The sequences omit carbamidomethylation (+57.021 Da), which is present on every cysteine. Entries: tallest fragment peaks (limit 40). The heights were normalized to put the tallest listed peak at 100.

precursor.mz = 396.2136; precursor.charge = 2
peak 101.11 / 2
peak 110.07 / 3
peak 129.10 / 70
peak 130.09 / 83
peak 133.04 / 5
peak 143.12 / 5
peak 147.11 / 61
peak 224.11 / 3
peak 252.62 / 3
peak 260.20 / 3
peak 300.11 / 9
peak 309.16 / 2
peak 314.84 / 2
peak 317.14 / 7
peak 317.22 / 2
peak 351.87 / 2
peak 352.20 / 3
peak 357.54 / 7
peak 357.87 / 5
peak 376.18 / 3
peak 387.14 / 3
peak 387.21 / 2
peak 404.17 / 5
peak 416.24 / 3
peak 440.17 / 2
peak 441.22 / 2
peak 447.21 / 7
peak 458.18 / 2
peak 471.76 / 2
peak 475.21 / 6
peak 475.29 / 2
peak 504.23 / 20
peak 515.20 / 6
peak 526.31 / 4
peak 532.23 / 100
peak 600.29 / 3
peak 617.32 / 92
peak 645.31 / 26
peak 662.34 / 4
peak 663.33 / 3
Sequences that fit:
1) CRSAGIK (98%)
Modified residues: only the fixed ones
Error: +0.9 ppm
Intensity explained: 90%
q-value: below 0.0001
Measured neutral mass: 790.413 Da
Order taken from the database: C1-R2
Marked peaks:
peak 101.11 / 2 immonium K
peak 110.07 / 3 unknown
peak 129.10 / 70 y(1)-H2O
peak 130.09 / 83 y(1)-NH3
peak 133.04 / 5 a(1)
peak 143.12 / 5 unknown
peak 147.11 / 61 y(1)
peak 224.11 / 3 unknown
peak 252.62 / 3 unknown
peak 260.20 / 3 y(2)
peak 300.11 / 9 b(2)-NH3
peak 309.16 / 2 unknown
peak 314.84 / 2 unknown
peak 317.14 / 7 b(2)
peak 317.22 / 2 y(3)
peak 351.87 / 2 unknown
peak 352.20 / 3 unknown
peak 357.54 / 7 unknown
peak 357.87 / 5 unknown
peak 376.18 / 3 a(3)
peak 387.14 / 3 b(3)-NH3
peak 387.21 / 2 precursor-H2O(2+)
peak 404.17 / 5 b(3)
peak 416.24 / 3 unknown
peak 440.17 / 2 unknown
peak 441.22 / 2 unknown
peak 447.21 / 7 a(4)
peak 458.18 / 2 b(4)-NH3
peak 471.76 / 2 unknown
peak 475.21 / 6 b(4)
peak 475.29 / 2 y(5)
peak 504.23 / 20 a(5)
peak 515.20 / 6 b(5)-NH3
peak 526.31 / 4 unknown
peak 532.23 / 100 b(5)
peak 600.29 / 3 unknown
peak 617.32 / 92 a(6)
peak 645.31 / 26 b(6)
peak 662.34 / 4 unknown
peak 663.33 / 3 unknown

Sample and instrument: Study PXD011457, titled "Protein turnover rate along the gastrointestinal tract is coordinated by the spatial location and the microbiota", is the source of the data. The material is from Mus musculus. The sample: fraction: SAX fraction pH 11. The digest was prepared with trypsin. Frag. method: HCD.